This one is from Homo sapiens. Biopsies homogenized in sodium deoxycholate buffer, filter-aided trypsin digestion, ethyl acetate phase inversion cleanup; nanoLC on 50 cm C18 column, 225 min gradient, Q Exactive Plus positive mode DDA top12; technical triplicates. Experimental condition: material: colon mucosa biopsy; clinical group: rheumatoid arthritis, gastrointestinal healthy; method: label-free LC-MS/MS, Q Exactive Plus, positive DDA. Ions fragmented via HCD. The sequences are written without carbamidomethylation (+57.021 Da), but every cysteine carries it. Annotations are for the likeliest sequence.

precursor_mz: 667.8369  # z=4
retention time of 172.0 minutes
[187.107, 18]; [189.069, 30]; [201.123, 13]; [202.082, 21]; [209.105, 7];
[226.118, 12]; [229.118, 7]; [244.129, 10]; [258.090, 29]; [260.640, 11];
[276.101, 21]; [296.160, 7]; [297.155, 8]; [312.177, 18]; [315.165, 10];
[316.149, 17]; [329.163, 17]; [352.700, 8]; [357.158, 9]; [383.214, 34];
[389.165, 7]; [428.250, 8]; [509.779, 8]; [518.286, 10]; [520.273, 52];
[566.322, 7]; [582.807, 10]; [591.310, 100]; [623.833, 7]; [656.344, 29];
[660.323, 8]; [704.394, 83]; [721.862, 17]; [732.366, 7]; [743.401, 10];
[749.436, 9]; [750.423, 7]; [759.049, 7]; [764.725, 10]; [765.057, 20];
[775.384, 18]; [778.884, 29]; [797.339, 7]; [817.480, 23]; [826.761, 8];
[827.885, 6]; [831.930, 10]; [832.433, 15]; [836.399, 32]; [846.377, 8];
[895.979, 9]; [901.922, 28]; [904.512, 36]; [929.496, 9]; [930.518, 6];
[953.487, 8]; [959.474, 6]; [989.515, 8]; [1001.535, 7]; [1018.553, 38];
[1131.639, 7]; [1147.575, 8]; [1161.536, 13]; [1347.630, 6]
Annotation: 187.107 internal SV, 201.123 internal LS, 202.082 internal NS, 229.118 internal DL, 244.129 internal DK, 260.640 y(4)²⁺, 296.160 y(5)²⁺, 312.177 y(2), 315.165 internal ADK, 316.149 internal SDL, 352.700 y(6)²⁺, 383.214 y(3), 389.165 internal SVSD, 428.250 internal LADK, 509.779 y(9)²⁺, 520.273 y(4), 566.322 y(10)²⁺, 591.310 y(5), 623.833 y(11)²⁺, 704.394 y(6), 764.725 y(21)³⁺, 765.057 y(21)³⁺+i, 775.384 y(14)²⁺, 817.480 y(7), 826.761 y(23)³⁺, 831.930 y(15)²⁺, 832.433 y(15)²⁺+i, 895.979 y(16)²⁺, 904.512 y(8), 953.487 y(17)²⁺, 1001.535 y(9)-NH3, 1018.553 y(9), 1131.639 y(10)
Assignment: (carb)-M(ox)SVSDLADKLSTDDLNSLIAHAHR
Match confidence: 90%
Modified residues: carbamylation on the N-terminus and oxidation on M1
Mass error: +9.8 ppm
Matched intensity: 61%
Taxon: Homo sapiens
Observed mass: 2667.318 Da
Residues whose order the peaks leave open: S2-V3, S4-A7, S11-D13, H23-R24